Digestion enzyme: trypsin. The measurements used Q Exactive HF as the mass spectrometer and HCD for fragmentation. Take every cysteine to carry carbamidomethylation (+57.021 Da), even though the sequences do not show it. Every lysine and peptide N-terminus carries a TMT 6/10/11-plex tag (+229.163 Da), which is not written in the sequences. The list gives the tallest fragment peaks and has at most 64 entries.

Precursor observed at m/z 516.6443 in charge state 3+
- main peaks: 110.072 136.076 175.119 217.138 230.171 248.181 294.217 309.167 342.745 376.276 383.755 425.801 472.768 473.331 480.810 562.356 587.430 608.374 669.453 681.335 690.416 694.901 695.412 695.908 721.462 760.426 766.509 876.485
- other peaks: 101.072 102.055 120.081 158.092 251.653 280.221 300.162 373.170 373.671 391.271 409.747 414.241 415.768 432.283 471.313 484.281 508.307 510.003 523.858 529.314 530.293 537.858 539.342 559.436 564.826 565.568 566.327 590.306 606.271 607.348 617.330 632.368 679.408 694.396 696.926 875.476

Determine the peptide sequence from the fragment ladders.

Precursor record: m/z 516.6443 | charge 3+ | neutral mass 1546.911 Da.

y series from the C-terminal end, starting value H2O + H+ (19.018):
y1 376.276: +357.258 = K(+229.16)
y2 562.356: +186.080 = W
y3 690.416: +128.060 = Q
Last y ion to whole peptide (MH+): 857.50 = an unread stretch

b ladder (N-terminus first), start = proton (1.007):
b2 471.313: +470.306 = possibly L/I + Q, after taking off the terminal +229.16
b3 608.374: +137.061 = H
b4 721.462: +113.088 = L/I

Joining the ladders at b 721.462 and y 690.416: 137.05 = H

From these steps alone: [gap 470.306]HLHQWK. L is written for L/I.

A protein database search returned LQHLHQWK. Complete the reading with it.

[TMT6plex]-LQ accounts for the 470.306 gap (calc. 470.306).
The peptide's calculated mass is 1546.914 Da.

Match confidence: 99%
Explained peaks: 101.07 is imm Q; 110.07 is imm H; 230.17 is whole tag; 376.28 is y1; 414.24 is y4(2+); 471.31 is b2; 562.36 is y2; 608.37 is b3; 690.42 is y3; 721.46 is b4